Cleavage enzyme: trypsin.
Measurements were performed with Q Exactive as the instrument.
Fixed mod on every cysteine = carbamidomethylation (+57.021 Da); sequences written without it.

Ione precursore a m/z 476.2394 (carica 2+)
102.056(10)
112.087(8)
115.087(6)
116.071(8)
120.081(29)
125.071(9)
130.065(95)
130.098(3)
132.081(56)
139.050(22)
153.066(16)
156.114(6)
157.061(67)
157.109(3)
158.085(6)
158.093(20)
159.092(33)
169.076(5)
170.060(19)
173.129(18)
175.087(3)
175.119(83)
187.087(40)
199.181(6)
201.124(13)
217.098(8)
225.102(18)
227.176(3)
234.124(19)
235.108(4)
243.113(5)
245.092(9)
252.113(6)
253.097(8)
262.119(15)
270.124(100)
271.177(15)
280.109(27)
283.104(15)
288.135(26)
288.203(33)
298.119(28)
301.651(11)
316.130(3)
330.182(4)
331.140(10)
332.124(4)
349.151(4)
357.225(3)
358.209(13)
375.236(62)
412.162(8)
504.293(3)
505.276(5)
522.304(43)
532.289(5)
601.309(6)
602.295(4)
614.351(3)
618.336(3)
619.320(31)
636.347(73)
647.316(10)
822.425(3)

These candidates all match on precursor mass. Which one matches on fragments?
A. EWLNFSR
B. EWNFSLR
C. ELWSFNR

Candidate B.

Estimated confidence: 99%
Peak identities:
a1 102.056
R-NH3 immonium 112.087
F immonium 120.081
y1-H2O 157.109
y1-NH3 158.093
W immonium 159.092
SL-CO internal 173.129
y1 175.119
SL internal 201.124
FS-H2O internal 217.098
NF-CO internal 234.124
FS internal 235.108
NF internal 262.119
y2-NH3 271.177
a2 288.135
y2 288.203
b2-H2O 298.119
b2 316.130
NFS-H2O internal 331.140
NFS internal 349.151
y3-H2O 357.225
y3-NH3 358.209
y3 375.236
b3-H2O 412.162
y4-H2O 504.293
y4-NH3 505.276
y4 522.304
y5-H2O 618.336
y5-NH3 619.320
y5 636.347
y6 822.425